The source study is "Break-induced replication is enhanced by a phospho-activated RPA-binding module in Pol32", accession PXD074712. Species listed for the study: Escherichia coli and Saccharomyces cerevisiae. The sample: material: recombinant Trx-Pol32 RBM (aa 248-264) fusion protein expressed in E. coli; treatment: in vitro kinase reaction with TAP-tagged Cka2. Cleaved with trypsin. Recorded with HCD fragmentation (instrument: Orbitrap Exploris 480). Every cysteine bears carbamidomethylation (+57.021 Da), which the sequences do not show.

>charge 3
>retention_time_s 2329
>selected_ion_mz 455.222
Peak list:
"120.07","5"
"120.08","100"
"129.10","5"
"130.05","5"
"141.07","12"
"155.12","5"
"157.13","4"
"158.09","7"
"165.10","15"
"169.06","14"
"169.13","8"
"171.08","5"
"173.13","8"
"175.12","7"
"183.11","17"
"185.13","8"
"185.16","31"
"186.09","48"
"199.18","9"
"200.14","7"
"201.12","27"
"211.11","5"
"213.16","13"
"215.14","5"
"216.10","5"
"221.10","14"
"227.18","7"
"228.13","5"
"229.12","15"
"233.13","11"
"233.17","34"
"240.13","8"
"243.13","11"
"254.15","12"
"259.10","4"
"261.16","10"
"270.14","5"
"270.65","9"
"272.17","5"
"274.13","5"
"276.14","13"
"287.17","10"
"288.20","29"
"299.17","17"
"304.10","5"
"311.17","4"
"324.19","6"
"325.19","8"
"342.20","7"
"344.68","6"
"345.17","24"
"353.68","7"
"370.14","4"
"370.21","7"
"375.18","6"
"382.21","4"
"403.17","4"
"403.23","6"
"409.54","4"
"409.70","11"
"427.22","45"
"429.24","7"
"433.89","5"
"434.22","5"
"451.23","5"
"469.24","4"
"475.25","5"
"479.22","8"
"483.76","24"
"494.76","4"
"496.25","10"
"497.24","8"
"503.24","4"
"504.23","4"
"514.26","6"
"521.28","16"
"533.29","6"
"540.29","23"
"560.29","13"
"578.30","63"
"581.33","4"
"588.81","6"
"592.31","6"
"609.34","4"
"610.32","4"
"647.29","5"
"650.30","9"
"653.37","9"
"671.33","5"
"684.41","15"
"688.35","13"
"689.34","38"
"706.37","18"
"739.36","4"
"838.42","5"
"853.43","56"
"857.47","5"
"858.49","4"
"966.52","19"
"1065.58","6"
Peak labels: 175.12 is y1, 288.20 is y2, 403.23 is y3, 540.29 is y4, 270.65 is y4^2, 653.37 is y5, 857.47 is y7, 429.24 is y7^2, 494.76 is y8^2, 158.09 is y1-NH3, 233.13 is a2, 433.89 is prec-CH4SO^3, 120.08 is imm F, 434.22 is prec-CH4SO^3 isotope
Matches:
1. M[+15.9949]LDMGFIHDIR, probability 65%
2. MLDM[+15.9949]GFIHDIR, probability 30%
Protein: ATP-dependent RNA helicase RhlE (rhlE, P25888)
Position in protein: 161-171
Species: Escherichia coli
Precursor neutral mass: 1362.644 Da